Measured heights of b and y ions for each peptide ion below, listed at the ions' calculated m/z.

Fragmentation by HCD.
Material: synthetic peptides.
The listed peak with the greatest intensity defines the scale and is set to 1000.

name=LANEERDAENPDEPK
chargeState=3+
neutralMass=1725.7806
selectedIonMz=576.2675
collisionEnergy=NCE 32
          Product m/z    relative abundance            Annotation
=================================================================
             1142.507                    42                   b10
             1028.464                    58                    b9
             1014.437                    15                    y9
              899.422                    43                    b8
              899.411                    43                    y8
              828.385                    36                    b7
              828.373                    36                    y7
              807.356                   753                 y14²⁺
              790.845                     7                 b14²⁺
              771.837                  1000                 y13²⁺
              714.815                   151                 y12²⁺
              699.331                   113                    y6
              650.294                   146                 y11²⁺
              585.773                    44                 y10²⁺
              585.288                   261                    y5
              514.736                     4                  b9²⁺
              488.235                    26                    y4
              450.215                     6                  b8²⁺
              450.209                     6                  y8²⁺
              428.214                     5                    b4
              414.696                     4                  b7²⁺
              414.690                     4                  y7²⁺
              373.208                    61                    y3
              350.169                    12                  y6²⁺
              299.171                    23                    b3
              293.148                    72                  y5²⁺
              244.166                   516                    y2
              185.128                   212                    b2
              147.113                    32                    y1

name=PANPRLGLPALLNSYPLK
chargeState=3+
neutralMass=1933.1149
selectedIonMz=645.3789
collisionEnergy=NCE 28
          Product m/z    relative abundance            Annotation
=================================================================
             1115.646                   229                   y10
             1100.657                   248                   b11
             1018.593                   229                    y9
              987.573                   310                   b10
              947.556                   304                    y8
              919.038                   475                 y17²⁺
              894.512                    54                 b17²⁺
              883.520                   705                 y16²⁺
              837.970                   103                 b16²⁺
              834.472                   736                    y7
              826.498                   496                 y15²⁺
              819.484                   999                    b8
              789.444                    79                 b15²⁺
              721.388                   843                    y6
              707.912                   188                 b14²⁺
              706.399                    91                    b7
              664.396                    96                 b13²⁺
              558.327                  1000                 y10²⁺
              550.832                   711                 b11²⁺
              536.294                    37                    b5
              520.313                   107                    y4
              494.290                   999                 b10²⁺
              458.772                   339                  b9²⁺
              417.740                    65                  y7²⁺
              410.245                   398                  b8²⁺
              357.250                   504                    y3
              353.703                    57                  b7²⁺
              283.140                   248                    b3
              260.197                    69                    y2
              169.097                   441                    b2
              147.113                   191                    y1

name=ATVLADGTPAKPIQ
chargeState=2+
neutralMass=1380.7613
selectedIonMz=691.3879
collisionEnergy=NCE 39
          Product m/z    relative abundance            Annotation
=================================================================
             1209.684                     3                   y12
             1122.615                     8                   b12
             1110.615                    35                   y11
              997.531                   101                   y10
              926.494                    82                    y9
              811.467                    63                    y8
              754.446                    37                    y7
              729.378                     6                    b8
              653.398                   344                    y6
              628.330                     3                    b7
              618.353                     4                 b13²⁺
              571.309                     4                    b6
              556.345                    33                    y5
              485.308                   299                    y4
              456.282                    16                    b5
              385.245                   111                    b4
              357.213                   990                    y3
              272.160                    43                    b3
              260.160                   270                    y2
              173.092                   652                    b2
              147.076                  1000                    y1

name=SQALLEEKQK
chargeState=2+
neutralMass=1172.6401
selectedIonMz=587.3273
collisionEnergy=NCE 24
          Product m/z    relative abundance            Annotation
=================================================================
             1027.542                   149                    b9
              958.557                  1000                    y8
              899.483                    25                    b8
              887.520                   523                    y7
              774.436                   671                    y6
              771.388                    92                    b7
              661.352                   422                    y5
              642.346                    98                    b6
              543.811                    56                  y9²⁺
              532.309                   208                    y4
              513.303                    93                    b5
              479.782                   292                  y8²⁺
              444.263                    22                  y7²⁺
              403.266                   153                    y3
              400.219                   316                    b4
              287.135                   739                    b3
              275.171                   125                    y2
              216.098                   814                    b2
              147.113                   126                    y1

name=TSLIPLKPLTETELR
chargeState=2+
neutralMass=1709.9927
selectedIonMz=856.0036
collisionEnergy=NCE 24
          Product m/z    relative abundance            Annotation
=================================================================
             1423.804                    57                   b13
             1296.752                   964                   y11
             1086.615                    58                    y9
              958.520                   438                    y8
              805.480                    21                 y14²⁺
              761.964                    29                 y13²⁺
              753.487                    26                    b7
              705.422                   151                 y12²⁺
              648.880                  1000                 y11²⁺
              543.811                    53                  y9²⁺
              518.293                    27                    y4
              512.308                    21                    b5
              415.255                   148                    b4
              302.171                   411                    b3
              288.203                    51                    y2
              175.119                    31                    y1

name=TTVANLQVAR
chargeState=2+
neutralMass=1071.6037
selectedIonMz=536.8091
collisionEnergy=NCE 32
          Product m/z    relative abundance            Annotation
=================================================================
              870.516                   715                    y8
              771.447                  1000                    y7
              700.410                   463                    y6
              586.367                   180                    y5
              473.283                   181                    y4
              345.224                   118                    y3
              203.103                   298                    b2
              175.119                   459                    y1

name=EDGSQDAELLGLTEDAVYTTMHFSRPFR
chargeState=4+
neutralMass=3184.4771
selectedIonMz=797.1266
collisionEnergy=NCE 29
          Product m/z    relative abundance            Annotation
=================================================================
             1242.123                    21                 y21²⁺
             1228.569                    27                   b12
             1178.589                    55                    y9
             1177.602                    57                 y20²⁺
             1121.060                   208                 y19²⁺
             1115.485                   118                   b11
             1064.518                  1000                 y18²⁺
             1058.464                    66                   b10
             1036.007                   171                 y17²⁺
              979.465                   846                 y16²⁺
              945.380                   234                    b9
              928.941                   447                 y15²⁺
              864.420                   523                 y14²⁺
              832.296                   252                    b8
              806.906                   406                 y13²⁺
              785.404                    19                 y20³⁺
              771.388                   370                 y12²⁺
              747.709                    30                 y19³⁺
              721.854                   472                 y11²⁺
              710.014                    18                 y18³⁺
              703.253                    78                    b7
              691.007                    17                 y17³⁺
              653.312                    85                 y16³⁺
              640.322                   141                 y10²⁺
              632.216                    37                    b6
              589.798                    52                  y9²⁺
              539.274                    18                  y8²⁺
              517.189                    23                    b5
              473.754                    13                  y7²⁺
              419.240                    35                    y3
              302.098                    16                    b3
              245.077                    51                    b2
              175.119                    66                    y1

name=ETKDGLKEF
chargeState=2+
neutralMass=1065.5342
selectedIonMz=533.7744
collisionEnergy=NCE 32
          Product m/z    relative abundance            Annotation
=================================================================
              937.499                    92                    y8
              901.463                   147                    b8
              836.451                   434                    y7
              772.420                   228                    b7
              708.356                   634                    y6
              644.325                   266                    b6
              593.329                   323                    y5
              536.308                    43                    y4
              531.241                    87                    b5
              474.219                   100                    b4
              469.253                   359                  y8²⁺
              451.235                   510                  b8²⁺
              423.224                   505                    y3
              418.729                   457                  y7²⁺
              386.714                   143                  b7²⁺
              359.193                    45                    b3
              295.129                   146                    y2
              166.086                  1000                    y1